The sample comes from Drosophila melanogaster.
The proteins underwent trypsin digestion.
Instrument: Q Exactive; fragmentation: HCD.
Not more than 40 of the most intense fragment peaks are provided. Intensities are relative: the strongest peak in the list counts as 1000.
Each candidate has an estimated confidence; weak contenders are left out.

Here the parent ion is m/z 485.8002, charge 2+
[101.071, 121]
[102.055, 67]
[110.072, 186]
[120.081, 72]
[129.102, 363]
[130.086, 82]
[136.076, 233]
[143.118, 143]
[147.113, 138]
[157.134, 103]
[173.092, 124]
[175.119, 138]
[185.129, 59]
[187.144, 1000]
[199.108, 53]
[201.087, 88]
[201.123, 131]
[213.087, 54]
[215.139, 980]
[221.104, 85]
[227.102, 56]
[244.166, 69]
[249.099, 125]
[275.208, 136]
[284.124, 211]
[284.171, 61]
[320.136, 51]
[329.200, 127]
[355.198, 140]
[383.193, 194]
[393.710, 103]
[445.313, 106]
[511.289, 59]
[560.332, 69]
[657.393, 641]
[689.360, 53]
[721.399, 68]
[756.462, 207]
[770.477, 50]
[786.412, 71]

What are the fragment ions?
147.113  y(1) +K
275.208  y(2) +K
445.313  y(4) +AV
657.393  y(6) +PD
329.200  y(6)^2
756.462  y(7) +V
215.139  b(2) +TL
129.102  y(1)-18
130.086  y(1)-17
187.144  a(2)
213.087  internal PD
284.124  internal PDA
383.193  internal VPDA
511.289  internal PDAVK

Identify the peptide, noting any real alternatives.
TLVPDAVKK (confidence 0.99)

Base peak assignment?
The peak at m/z 187.144 is assigned to a(2), which represents the first 2 residues (TL), charge 1+, minus CO.

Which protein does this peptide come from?
Enhancer of yellow 2 transcription factor (e(y)2, Q9VYX1), residues 69 to 77.

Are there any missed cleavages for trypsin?
1, on the C-terminal side of K8.